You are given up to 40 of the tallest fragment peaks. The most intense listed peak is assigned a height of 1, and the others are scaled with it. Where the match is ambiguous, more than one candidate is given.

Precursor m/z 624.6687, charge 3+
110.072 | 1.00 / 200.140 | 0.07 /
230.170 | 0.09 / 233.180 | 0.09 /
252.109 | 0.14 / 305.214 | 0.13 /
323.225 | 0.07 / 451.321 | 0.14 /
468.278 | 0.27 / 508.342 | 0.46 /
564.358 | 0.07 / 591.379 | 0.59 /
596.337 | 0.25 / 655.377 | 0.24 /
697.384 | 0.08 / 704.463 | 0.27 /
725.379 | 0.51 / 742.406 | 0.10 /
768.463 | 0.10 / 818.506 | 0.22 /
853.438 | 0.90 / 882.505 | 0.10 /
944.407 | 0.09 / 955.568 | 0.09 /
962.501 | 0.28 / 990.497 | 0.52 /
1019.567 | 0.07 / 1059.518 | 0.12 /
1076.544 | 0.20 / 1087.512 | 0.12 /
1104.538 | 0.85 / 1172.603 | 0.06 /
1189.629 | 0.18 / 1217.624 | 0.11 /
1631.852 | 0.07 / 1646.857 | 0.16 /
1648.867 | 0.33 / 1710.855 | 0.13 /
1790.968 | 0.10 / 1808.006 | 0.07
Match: (+304.21)-YQEQHNIM(+15.99)GK(+304.21)
Conf.: confident
Also possible: none close
PTMs: a TMTpro tag on the N-terminus, oxidation on M8 and a TMTpro tag on K10; Molecular formula: C69[13C]14H132N18[15N]4O24S; Precursor error: -0.7 ppm; Share of listed intensity explained: 83%; Measured neutral mass: 1870.984 Da
Peak assignments: 451.321 [y1]; 508.342 [y2]; 655.377 [y3]; 768.463 [y4]; 882.505 [y5]; 1019.567 [y6]; 468.278 [b1]; 596.337 [b2]; 725.379 [b3]; 853.438 [b4]; 990.497 [b5]; 1104.538 [b6]; 1217.624 [b7]; 591.379 [y3-CH4SO]; 704.463 [y4-CH4SO]; 818.506 [y5-CH4SO]; 955.568 [y6-CH4SO]; 1087.512 [b6-NH3]; 697.384 [a3]; 962.501 [a5]; 1076.544 [a6]; 1189.629 [a7]; 252.109 [internal HN]; 110.072 [immonium H]; 305.214 [cleaved tag]

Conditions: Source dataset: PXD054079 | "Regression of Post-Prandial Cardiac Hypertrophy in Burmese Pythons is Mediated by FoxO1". The sample under study is from Python bivittatus. The sample: material: heart ventricle tissue; mixed: pooled feeding timepoints (TMT multiplex). Enzyme: trypsin. The mass spectrometer used for acquisition was Q Exactive HF-X. Multiply charged fragments may be listed at their singly charged m/z, since the data were charge-deconvoluted.